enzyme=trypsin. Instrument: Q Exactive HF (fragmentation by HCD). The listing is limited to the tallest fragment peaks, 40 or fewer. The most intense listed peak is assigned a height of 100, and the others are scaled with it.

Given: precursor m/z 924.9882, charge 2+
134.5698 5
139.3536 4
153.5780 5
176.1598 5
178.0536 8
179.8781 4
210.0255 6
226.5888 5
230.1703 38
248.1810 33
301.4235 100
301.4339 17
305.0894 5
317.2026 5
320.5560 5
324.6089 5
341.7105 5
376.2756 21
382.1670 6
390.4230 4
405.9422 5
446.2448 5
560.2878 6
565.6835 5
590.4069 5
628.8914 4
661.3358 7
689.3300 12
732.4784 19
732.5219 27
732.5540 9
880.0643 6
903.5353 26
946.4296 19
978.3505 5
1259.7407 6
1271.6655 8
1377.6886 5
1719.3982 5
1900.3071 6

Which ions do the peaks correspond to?
- whole tag, 230.1703
- b1, 317.2026
- y1, 376.2756
- b2, 446.2448
- b3, 560.2878
- y3, 590.4069
- a4, 661.3358
- b4, 689.3300
- y6, 903.5353
- b6, 946.4296
- y9-H2O, 1271.6655

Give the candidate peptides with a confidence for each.
(tmt)-SENEEQPESTLK(tmt)
Est. probability: 0.99

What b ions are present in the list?
b1, b2, b3, b4 and b6.